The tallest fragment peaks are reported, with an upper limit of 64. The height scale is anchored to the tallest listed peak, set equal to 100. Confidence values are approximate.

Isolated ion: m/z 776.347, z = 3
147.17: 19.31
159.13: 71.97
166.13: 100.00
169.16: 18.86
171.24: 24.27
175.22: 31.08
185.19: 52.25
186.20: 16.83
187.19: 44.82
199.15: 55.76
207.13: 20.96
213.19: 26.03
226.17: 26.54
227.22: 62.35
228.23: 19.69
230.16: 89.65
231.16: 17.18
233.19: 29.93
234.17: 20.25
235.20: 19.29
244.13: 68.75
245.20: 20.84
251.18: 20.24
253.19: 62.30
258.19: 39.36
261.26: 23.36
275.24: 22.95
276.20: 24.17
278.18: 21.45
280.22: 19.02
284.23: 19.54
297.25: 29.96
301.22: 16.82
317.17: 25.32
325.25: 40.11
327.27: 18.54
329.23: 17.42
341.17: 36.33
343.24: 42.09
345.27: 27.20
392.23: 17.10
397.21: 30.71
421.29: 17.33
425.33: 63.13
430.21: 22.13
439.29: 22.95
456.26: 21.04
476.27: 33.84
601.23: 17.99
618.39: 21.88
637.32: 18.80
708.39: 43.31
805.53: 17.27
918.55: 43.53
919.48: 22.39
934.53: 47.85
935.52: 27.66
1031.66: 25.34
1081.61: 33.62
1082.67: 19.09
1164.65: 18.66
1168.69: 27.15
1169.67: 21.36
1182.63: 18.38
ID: SSLHPDAPEFTPENYNFQSF (99%)
PTMs: none; Formula: C106H143N25O35; Calculated monoisotopic mass: 2326.0178 Da; Intensity explained: 27%; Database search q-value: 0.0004; Protein's organism: Apis mellifera; Measured neutral mass: 2326.019 Da; Specificity: one end was not made by the enzyme; Order taken from the database: L3-H4, P5-D6, P8-E9, F10-T11, P12-E13, N14-Q18
Annotated peaks: 166.13 is y1; 253.19 is y2; 919.48 is y7; 175.22 is b2; 425.33 is b4; 213.19 is b4++; 637.32 is b6; 708.39 is b7; 934.53 is b9; 1182.63 is b11; 1164.65 is b11-H2O; 147.17 is a2; 805.53 is y6 or b8; 1081.61 is b10 or b19++; 935.52 is b9 iso1

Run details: The origin of the sample is Apis mellifera. The sample: material: hemocytes; extract: cell-surface tryptic shaving peptides. The peptides result from digestion with trypsin. Fragmentation by HCD; spectra measured on Orbitrap Exploris 240. Fragment m/z values are accurate only to about 0.5.